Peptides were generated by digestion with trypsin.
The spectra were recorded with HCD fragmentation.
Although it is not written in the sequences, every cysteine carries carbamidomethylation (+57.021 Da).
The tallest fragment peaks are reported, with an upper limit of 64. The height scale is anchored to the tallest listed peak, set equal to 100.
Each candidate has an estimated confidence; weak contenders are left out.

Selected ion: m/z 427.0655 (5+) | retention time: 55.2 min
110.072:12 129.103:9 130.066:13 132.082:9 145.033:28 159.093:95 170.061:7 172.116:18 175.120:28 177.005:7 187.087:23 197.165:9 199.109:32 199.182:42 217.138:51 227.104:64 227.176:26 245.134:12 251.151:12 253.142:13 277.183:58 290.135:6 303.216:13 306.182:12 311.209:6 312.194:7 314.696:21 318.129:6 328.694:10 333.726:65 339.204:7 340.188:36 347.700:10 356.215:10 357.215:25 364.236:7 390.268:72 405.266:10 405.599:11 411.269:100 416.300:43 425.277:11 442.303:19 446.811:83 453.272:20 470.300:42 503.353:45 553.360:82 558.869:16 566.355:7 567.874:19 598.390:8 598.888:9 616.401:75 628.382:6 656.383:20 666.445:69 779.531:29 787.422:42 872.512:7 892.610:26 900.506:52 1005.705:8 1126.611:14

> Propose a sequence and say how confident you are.
1. KLDLWMLPEILIIHLKR | 99%

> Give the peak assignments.
  175.120 y1
  303.216 y2
  416.300 y3
  553.360 y4
  277.183 y4++
  666.445 y5
  333.726 y5++
  779.531 y6
  390.268 y6++
  892.610 y7
  446.811 y7++
  1005.705 y8
  503.353 y8++
  567.874 y9++
  616.401 y10++
  411.269 y10+++
  357.215 b3
  470.300 b4
  656.383 b5
  328.694 b5++
  787.422 b6
  900.506 b7
  1126.611 b9
  558.869 y9-H2O++
  339.204 b3-H2O
  340.188 b3-NH3
  453.272 b4-NH3
  442.303 a4
  628.382 a5
  872.512 a7
  199.109 internal PE-CO
  199.182 internal IL-CO
  217.138 internal ML-CO
  227.104 internal PE
  227.176 internal IL
  245.134 internal ML
  251.151 internal IH
  290.135 internal WM-CO
  318.129 internal WM
  364.236 internal IIH
  566.355 internal PEILI
  110.072 imm H
  159.093 imm W

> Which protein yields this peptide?
Ubiquitin carboxyl-terminal hydrolase 11 (USP11, P51784), residues 814 to 830.

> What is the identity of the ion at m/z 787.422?
The peak at m/z 787.422 is assigned to b6, which represents the first 6 residues (KLDLWM), charge 1+.

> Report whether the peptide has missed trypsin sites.
2 (after K1 and K16).

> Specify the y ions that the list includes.
y1, y2, y3, y4, y5, y6, y7, y8, y9 and y10.